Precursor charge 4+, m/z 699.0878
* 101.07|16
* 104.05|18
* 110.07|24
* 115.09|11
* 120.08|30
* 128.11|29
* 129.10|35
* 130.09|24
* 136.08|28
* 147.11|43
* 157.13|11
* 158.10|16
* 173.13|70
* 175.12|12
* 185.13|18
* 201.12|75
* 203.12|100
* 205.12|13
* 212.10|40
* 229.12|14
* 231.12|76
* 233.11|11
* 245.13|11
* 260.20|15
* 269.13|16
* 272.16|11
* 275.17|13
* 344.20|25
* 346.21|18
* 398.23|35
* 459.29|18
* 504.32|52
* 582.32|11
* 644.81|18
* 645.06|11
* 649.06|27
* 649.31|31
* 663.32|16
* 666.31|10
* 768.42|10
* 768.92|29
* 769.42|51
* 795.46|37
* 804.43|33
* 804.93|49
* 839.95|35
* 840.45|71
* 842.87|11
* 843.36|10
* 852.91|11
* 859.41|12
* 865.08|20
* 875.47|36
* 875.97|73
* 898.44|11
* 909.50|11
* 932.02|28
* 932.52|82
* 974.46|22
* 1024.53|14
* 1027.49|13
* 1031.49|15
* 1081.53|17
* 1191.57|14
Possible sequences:
1) VTPNGYTLDQC(+57.02)IQTGVDNPGHPFIK + a sodium ion in place of a proton (+21.982 Da) (site open) - 0.40
Peaks accounted for:
y1 +K 147.11
y2 +I 260.20
y4 +PF 504.32
y7 +PGH 795.46
y7(2+) 398.23
y8 +N 909.50
y15(2+) 852.91
y17(2+) +DQ 974.46
y19(2+) +TL 1081.53
y21(2+) +GY 1191.57
y23(3+) +PN 865.08
y23(4+) 649.06
b2 +VT 201.12
y1-H2O 129.10
y1-NH3 130.09
a2 173.13
internal PNG 269.13
Q immonium 101.07
H immonium 110.07
F immonium 120.08
Y immonium 136.08
y23(4+) 13C 649.31

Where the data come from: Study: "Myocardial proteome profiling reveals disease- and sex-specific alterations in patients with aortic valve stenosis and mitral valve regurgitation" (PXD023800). Sampled organism(s): Homo sapiens. Conditions of this sample: run type: pooled QC; method: Q Exactive HF-X, label-free data-dependent acquisition, unfractionated. Proteins were cut into peptides with trypsin. Precursors were fragmented using HCD.